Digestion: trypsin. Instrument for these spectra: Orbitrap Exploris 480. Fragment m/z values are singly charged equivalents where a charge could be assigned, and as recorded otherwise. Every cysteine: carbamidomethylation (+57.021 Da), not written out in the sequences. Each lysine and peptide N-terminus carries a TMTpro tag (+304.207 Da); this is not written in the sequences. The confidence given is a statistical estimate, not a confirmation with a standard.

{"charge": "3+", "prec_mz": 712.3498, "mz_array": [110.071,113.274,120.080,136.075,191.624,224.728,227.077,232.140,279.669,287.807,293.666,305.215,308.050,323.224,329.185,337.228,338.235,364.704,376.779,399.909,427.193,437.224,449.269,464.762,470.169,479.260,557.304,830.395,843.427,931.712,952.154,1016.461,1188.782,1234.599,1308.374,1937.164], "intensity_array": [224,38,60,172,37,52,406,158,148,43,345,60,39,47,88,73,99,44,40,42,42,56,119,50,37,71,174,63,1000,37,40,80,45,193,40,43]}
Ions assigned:
y2	232.140
y5	557.304
y8	830.395
y10	1016.461
b2	449.269
b3^2	293.666
b4^2	329.185
b5^2	364.704
b6	843.427
b9	1234.599
y4-NH3	427.193
imm H	110.071
imm Y	136.075
cleaved tag	305.215
Possible peptides:
  GSHAADLYDASADLPDGR (confidence 99%)
Modified residues: only the fixed ones
Intensity explained: 64%
Bonds covered: 10 of 17